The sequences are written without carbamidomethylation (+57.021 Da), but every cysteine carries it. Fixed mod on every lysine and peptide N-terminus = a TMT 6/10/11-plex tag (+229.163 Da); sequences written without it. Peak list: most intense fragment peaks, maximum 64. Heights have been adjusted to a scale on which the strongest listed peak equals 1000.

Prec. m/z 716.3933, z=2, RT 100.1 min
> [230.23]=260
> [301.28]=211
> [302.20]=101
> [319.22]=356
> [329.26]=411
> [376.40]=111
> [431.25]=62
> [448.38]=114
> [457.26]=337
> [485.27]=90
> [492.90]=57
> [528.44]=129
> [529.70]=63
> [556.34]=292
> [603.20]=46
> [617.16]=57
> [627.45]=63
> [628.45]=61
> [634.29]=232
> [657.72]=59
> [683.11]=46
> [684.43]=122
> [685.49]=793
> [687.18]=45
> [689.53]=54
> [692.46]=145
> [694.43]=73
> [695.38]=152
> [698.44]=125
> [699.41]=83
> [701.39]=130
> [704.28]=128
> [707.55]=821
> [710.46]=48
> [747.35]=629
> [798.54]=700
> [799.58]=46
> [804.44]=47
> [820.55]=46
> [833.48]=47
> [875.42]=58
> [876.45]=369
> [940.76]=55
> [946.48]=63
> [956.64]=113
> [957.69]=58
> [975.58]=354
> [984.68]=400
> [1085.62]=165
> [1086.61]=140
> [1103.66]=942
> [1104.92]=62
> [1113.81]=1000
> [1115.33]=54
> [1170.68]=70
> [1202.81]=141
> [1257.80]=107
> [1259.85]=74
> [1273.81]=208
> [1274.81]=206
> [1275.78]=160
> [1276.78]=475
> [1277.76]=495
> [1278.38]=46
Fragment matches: 1113.81 [b7+] | 1103.66 [y9+] | 707.55 [prec-H2O++] | 685.49 [b4+] | 798.54 [b5+] | 747.35 [y6+] | 329.26 [b1+] | 984.68 [b6+] | 876.45 [y7+] | 319.22 [y3+] | 975.58 [y8+] | 457.26 [b2+] | 556.34 [b3+] | 634.29 [y5+] | 301.28 [a1+] | 1085.62 [y9-H2O+ or a7+] | 528.44 [a3+] | 448.38 [y4+] | 956.64 [a6+] | 1257.80 [b9+] | 1170.68 [b8+] | 431.25 [y4-NH3+] | 799.58 [b5+ iso1]
Best match: VQVELWEGSR
ID confidence: 0.99
Modified residues: only the fixed ones
Share of listed intensity explained: 66%
Bonds covered: 9 of 9
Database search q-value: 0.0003
Protein: 60S ribosomal protein L9 (PAPYR_7380, A0ABQ8UD58)
Residues: 52-61
Taxon: Paratrimastix pyriformis
Order not fixed by the main ion series: none

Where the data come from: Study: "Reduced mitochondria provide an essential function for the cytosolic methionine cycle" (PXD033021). The analysed material came from Paratrimastix pyriformis. Differential centrifugation fractions (9 pellets plus cytosol); SP3 trypsin digestion; TMT10plex labelling; pooled and high-pH reversed-phase fractionated into 8 fractions; nanoLC on 50 cm EASY-Spray column, Orbitrap Fusion SPS-MS3. Sample details: material: cells; tmt channels: differential centrifugation subcellular fractions (LOPIT). Digestion was done with trypsin. Spectra were acquired by CID fragmentation; the instrument was Orbitrap Fusion. Expect fragment mass errors of up to 0.5 m/z.